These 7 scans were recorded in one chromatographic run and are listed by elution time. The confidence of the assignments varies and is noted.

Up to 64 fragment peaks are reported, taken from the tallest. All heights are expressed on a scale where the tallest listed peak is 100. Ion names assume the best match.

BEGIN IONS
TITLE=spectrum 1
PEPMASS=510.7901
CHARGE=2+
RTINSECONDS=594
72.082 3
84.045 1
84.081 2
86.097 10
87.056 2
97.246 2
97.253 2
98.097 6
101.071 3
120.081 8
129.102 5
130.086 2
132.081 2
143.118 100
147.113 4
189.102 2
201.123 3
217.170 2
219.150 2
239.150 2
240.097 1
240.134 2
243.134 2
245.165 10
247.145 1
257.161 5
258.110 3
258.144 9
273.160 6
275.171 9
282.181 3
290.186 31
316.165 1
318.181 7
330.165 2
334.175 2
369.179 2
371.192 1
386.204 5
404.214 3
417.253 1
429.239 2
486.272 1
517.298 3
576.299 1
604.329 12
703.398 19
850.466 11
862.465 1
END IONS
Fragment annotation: no assignments
Peptide call: none found

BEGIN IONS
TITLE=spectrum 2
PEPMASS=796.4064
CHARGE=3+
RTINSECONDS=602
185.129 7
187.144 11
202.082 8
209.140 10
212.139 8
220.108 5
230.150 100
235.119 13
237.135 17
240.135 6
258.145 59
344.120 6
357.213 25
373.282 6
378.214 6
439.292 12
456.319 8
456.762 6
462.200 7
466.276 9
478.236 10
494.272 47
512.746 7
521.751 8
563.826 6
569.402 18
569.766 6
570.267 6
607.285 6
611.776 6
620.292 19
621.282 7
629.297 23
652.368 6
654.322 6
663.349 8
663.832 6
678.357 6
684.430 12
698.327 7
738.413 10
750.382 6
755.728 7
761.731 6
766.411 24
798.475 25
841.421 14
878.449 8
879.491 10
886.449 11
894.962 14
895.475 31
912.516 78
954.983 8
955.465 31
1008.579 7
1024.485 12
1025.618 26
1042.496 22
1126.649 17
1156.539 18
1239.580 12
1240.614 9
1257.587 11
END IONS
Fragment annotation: no assignments
Peptide call: no confident match

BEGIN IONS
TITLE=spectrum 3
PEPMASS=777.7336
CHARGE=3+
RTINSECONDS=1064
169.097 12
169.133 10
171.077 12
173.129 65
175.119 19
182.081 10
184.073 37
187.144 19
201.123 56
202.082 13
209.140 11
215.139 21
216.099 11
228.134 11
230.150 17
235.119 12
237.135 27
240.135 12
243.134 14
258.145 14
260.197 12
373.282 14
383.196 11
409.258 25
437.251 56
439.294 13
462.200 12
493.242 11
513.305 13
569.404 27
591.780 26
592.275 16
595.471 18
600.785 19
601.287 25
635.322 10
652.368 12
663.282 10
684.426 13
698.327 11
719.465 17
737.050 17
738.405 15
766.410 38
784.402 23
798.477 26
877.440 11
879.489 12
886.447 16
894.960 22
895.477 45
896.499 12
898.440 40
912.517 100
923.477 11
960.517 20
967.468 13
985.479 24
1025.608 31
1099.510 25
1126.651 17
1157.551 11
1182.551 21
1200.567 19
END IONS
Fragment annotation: no assignments
Peptide call: unassigned

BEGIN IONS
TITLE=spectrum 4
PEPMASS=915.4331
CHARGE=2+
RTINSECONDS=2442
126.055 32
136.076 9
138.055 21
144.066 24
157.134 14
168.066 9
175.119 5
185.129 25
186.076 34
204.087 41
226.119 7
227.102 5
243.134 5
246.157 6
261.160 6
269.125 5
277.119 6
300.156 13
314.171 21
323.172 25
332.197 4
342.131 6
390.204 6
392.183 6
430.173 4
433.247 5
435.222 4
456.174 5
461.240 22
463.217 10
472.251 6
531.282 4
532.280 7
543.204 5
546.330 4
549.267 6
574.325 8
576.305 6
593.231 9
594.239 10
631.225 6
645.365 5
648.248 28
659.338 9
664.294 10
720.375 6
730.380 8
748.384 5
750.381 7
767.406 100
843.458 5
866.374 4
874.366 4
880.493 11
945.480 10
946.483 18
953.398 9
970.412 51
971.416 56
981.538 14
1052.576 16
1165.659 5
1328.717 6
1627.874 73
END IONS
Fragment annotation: no assignments
Peptide call: no confident match

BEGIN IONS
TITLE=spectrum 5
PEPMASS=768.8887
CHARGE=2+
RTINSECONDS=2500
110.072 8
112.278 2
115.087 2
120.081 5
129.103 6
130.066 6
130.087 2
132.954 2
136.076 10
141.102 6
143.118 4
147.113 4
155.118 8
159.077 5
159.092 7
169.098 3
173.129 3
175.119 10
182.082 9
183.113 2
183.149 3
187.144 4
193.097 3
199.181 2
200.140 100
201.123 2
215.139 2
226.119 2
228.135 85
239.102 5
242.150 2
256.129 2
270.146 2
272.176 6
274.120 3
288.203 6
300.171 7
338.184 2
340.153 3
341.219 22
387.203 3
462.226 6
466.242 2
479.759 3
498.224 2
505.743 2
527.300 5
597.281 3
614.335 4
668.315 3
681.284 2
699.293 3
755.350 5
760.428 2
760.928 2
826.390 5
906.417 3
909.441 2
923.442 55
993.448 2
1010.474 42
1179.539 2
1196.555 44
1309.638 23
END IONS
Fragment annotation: no assignments
Peptide call: no reliable match

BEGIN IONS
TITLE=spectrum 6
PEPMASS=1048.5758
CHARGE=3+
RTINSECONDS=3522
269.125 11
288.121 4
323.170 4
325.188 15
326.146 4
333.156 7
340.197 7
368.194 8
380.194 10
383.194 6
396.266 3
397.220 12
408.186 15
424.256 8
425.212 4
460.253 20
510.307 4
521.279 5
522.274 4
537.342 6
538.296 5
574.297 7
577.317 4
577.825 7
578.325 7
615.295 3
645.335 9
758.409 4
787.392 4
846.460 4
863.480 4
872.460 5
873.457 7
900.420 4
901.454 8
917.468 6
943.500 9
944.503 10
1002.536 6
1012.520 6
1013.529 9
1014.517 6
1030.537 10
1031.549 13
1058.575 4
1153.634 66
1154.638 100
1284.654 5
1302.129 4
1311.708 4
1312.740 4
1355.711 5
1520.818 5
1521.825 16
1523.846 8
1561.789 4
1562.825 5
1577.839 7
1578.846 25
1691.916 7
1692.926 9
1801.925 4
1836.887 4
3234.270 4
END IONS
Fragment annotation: no assignments
Peptide call: unassigned

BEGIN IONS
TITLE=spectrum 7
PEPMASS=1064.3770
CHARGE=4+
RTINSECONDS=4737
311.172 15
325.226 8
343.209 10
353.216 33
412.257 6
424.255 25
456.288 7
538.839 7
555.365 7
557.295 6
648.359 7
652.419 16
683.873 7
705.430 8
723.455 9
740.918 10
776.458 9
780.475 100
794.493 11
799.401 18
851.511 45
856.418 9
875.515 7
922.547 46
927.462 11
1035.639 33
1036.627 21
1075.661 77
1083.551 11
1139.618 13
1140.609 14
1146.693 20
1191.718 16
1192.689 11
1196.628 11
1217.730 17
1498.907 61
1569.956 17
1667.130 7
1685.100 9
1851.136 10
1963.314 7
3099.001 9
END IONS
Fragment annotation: no assignments
Peptide call: no reliable match

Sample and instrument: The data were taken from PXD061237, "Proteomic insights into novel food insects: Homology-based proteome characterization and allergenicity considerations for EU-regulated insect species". Six edible insect species were profiled by nanoflow LC-MS/MS to build homology-based protein databases and detect allergens. The design compares species rather than treatments. Experimental condition: material: dried whole insect powder. Peptides were produced with trypsin as the protease. Acquisition instrument: Q Exactive HF.